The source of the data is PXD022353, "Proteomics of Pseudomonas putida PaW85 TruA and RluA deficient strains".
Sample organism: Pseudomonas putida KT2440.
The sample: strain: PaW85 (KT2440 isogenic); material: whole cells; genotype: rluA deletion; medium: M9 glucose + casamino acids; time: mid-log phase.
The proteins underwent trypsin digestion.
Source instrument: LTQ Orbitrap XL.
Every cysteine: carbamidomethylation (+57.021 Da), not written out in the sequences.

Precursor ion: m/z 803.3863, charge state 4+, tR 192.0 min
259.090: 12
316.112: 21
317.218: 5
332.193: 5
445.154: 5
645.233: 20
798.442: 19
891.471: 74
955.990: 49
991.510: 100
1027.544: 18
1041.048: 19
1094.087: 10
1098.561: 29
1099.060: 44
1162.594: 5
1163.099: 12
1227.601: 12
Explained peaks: {"259.09": "int EE", "316.11": "b3", "317.22": "y3", "445.15": "b4", "645.23": "b6", "798.44": "y15++", "891.47": "y17++", "955.99": "y18++", "991.51": "y19++", "1027.54": "y10", "1041.05": "y20++", "1098.56": "y21++", "1099.06": "y21++ M+1", "1162.59": "y22++", "1163.10": "y22++ M+1"}
Call: DAEEEALEQDVAEGEEAVRIPGPSEKDGIK
Confidence: probable, 85%
Not ruled out: DAEEEALDQEVAEGEEAVRIPGPSEKDGIK (outside chance, 5%)
More than one peptide fits the precursor and some of the fragments.
Elemental formula: C134H216N36O55; Calculated mass: 3209.5212 Da; Backbone bonds with an ion: 12 of 29; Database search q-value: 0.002; Observed mass: 3209.516 Da; Residues the ladder does not order: D1-E3, E5-A6, L7-E8, G14-E15, E16-I20, P21-D27, G28-K30